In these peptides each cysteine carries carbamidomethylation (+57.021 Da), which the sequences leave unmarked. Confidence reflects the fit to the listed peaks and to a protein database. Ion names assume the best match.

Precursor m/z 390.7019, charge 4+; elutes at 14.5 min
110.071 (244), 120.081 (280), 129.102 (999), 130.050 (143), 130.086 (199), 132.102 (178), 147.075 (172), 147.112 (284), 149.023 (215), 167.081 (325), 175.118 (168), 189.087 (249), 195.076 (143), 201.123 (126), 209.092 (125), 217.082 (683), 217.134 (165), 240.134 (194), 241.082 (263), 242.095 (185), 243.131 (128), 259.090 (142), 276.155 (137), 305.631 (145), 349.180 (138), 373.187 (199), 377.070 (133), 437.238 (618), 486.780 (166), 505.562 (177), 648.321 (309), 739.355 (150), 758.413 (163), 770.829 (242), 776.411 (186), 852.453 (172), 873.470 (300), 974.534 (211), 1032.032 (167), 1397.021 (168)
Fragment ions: 129.10 = y1-H2O | 130.09 = y1-NH3 | 147.11 = y1 | 241.08 = b2-H2O | 259.09 = b2 | 276.16 = y2 | 437.24 = y7++ | 486.78 = y8++ | 648.32 = y5 | 758.41 = y6-H2O | 776.41 = y6 | 873.47 = y7
Putative peptide: EEISEVPKKDEEK, probability 99%
Mods: none
Molecular formula: C66H110N16O27
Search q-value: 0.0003

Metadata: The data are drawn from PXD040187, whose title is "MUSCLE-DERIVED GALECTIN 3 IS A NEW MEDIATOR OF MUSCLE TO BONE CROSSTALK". organism=Mus musculus. The digest was prepared with trypsin. The mass spectrometer was Q Exactive.